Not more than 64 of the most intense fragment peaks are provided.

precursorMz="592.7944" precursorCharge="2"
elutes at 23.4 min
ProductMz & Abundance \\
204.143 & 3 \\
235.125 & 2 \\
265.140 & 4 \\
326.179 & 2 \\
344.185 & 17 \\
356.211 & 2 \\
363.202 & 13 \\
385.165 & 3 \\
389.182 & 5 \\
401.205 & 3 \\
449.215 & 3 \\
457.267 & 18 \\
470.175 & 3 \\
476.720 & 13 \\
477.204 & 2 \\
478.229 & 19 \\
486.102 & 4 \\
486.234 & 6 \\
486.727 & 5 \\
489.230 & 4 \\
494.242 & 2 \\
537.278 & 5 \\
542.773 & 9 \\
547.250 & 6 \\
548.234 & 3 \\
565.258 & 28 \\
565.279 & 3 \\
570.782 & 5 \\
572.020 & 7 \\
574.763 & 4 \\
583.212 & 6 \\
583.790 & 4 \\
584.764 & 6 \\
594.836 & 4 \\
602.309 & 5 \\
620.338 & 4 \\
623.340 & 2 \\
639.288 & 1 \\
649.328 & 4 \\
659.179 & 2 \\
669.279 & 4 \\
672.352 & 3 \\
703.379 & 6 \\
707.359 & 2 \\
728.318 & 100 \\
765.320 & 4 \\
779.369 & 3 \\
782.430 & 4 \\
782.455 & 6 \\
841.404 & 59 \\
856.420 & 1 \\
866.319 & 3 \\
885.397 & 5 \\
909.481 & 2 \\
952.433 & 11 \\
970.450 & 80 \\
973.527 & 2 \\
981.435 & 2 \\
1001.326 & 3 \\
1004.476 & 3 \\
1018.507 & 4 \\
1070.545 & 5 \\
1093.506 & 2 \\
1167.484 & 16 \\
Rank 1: TIEIYSN[+0.9840]STR (prob. 0.99)
PTMs: deamidation on N7
Formula: C50H81N13O20
Monoisotopic mass: 1183.5721 Da
Error: +1.8 ppm
Bond coverage: 6 of 9
Taxon: Arabidopsis thaliana
Neutral mass: 1183.574 Da
Matched peaks:
344.185,b3
363.202,y3
457.267,b4
476.720,y8-18^2
478.229,y4
547.250,y5-18
548.234,y5-17
565.258,y5
583.790,p-18^2
602.309,b5-18
620.338,b5
707.359,b6
728.318,y6
841.404,y7
952.433,y8-18
970.450,y8

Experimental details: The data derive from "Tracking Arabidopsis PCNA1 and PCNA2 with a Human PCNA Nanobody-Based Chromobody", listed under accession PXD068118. The sample was obtained from Arabidopsis thaliana. Experimental condition: material: flower buds; genotype: pPCNA1-PCNA1-TagRFP expressing; treatment: pull-down with RFP-Trap; extract: formaldehyde cross-linked RFP-Trap immunoprecipitate. The peptides come from proteins digested with trypsin. Data acquired on timsTOF Pro 2.